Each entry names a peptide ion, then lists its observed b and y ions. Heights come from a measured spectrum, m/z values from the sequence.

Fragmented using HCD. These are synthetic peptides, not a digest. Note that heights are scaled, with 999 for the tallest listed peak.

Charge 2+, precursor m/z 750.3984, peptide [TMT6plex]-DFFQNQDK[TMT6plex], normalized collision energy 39
345.1971 959 b1
376.2757 999 y1
491.3027 210 y2
492.2656 509 b2
619.3613 180 y3
639.3340 380 b3
733.4042 270 y4
767.3926 290 b4
861.4628 110 y5
881.4355 190 b5
1008.5312 120 y6
1009.4941 110 b6
1124.5210 210 b7
1155.5996 100 y7

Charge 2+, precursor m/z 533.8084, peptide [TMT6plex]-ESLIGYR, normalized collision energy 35
175.1190 999 y1
338.1823 50 y2
359.2128 310 b1
395.2037 110 y3
446.2448 350 b2
508.2878 120 y4
559.3289 959 b3
621.3719 90 y5
672.4130 509 b4
708.4039 410 y6
729.4344 789 b5
892.4977 180 b6

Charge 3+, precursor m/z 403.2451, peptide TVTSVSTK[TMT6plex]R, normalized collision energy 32
175.1190 90 y1
201.1234 80 b2
317.2159 10 y3^2
360.7319 30 y4^2
410.2661 60 y5^2
453.7821 140 y6^2
504.3060 999 y7^2
553.8402 60 y8^2
720.4565 20 y4
819.5250 10 y5

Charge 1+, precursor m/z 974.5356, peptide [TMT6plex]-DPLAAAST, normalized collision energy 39
207.0975 20 y2
345.1971 999 b1
442.2499 220 b2
555.3340 290 b3
626.3711 270 b4
697.4082 120 b5
768.4453 30 b6

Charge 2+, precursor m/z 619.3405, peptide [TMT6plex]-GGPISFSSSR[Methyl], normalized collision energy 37
189.1346 999 y1
276.1666 120 y2
287.1917 410 b1
344.2131 529 b2
363.1987 90 y3
441.2659 110 b3
450.2307 150 y4
554.3500 669 b4
597.2991 140 y5
641.3820 919 b5
684.3311 330 y6
788.4504 320 b6
797.4152 70 y7
875.4824 350 b7
894.4680 300 y8
951.4894 290 y9
962.5145 230 b8
1049.5465 200 b9

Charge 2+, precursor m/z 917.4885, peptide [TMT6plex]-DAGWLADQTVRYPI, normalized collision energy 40
229.1547 579 y2
345.1971 999 b1
392.2180 90 y3
416.2343 430 b2
473.2557 689 b3
548.3191 180 y4
647.3875 120 y5
659.3350 819 b4
721.8831 270 b11^2
748.4352 50 y6
772.4191 639 b5
843.4562 360 b6
876.4938 799 y7
958.4832 589 b7
991.5208 60 y8
1062.5579 200 y9
1086.5417 90 b8
1175.6418 110 y10
1489.7798 100 y13

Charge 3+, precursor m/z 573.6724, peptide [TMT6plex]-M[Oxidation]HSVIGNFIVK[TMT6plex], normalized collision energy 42
257.6359 270 b2^2
301.1519 529 b3^2
350.6861 150 b4^2
376.2757 829 y1
377.2056 70 b1
407.2281 60 b5^2
435.7389 50 b6^2
475.3441 999 y2
492.7603 40 b7^2
514.2645 150 b2
588.4282 270 y3
601.2966 190 b3
672.3708 30 b10^2
700.3650 150 b4
735.4966 60 y4
813.4490 20 b5
849.5396 20 y5
906.5610 40 y6
984.5134 30 b7

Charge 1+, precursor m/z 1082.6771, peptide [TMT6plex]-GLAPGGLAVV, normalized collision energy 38
217.1547 10 y2
287.1917 380 b1
400.2757 999 b2
471.3128 939 b3
568.3656 30 b4
612.3715 60 y7
625.3871 100 b5
682.4086 280 b6
795.4926 210 b7
866.5297 190 b8
965.5981 40 b9

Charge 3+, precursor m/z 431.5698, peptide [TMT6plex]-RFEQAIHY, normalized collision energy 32
182.0812 110 y1
193.6393 10 b1^2
319.1401 140 y2
331.6948 70 b3^2
386.2713 10 b1
395.7241 370 b4^2
431.2426 999 b5^2
487.7847 539 b6^2
503.2613 10 y4
556.3141 70 b7^2
662.3823 40 b3
790.4409 90 b4
861.4780 410 b5
974.5621 160 b6

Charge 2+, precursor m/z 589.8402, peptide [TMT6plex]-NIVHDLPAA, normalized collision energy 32
161.0921 20 y2
258.1448 579 y3
344.2131 20 b1
347.2159 100 b4^2
371.2289 40 y4
404.7294 999 b5^2
457.2972 70 b2
461.2714 340 b6^2
509.7978 100 b7^2
545.3163 50 b8^2
556.3656 140 b3
693.4245 30 b4
808.4515 220 b5
921.5355 150 b6

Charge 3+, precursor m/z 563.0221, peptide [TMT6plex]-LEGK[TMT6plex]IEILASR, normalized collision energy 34
175.1190 481 y1
262.1510 37 y2
333.1881 55 y3
343.2543 130 b1
443.7917 185 b4^2
446.2722 55 y4
472.2969 166 b2
500.3338 148 b5^2
559.3562 222 y5
564.8551 999 b6^2
579.8740 19 y8^2
608.3848 444 y9^2
621.3971 629 b7^2
672.9061 351 y10^2
677.9391 592 b8^2
688.3988 74 y6
713.4577 444 b9^2
756.9737 444 b10^2
801.4828 55 y7

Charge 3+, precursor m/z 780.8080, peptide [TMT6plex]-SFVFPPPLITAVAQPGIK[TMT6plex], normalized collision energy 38
322.2206 60 y4^2
376.2757 310 y1
464.2707 30 b2
489.3598 60 y2
546.3813 130 y3
563.3391 200 b3
643.4340 969 y4
710.4075 999 b4
807.4603 220 b5
842.5297 170 y6
941.5981 60 y7
1012.6353 30 y8
1114.6498 150 b8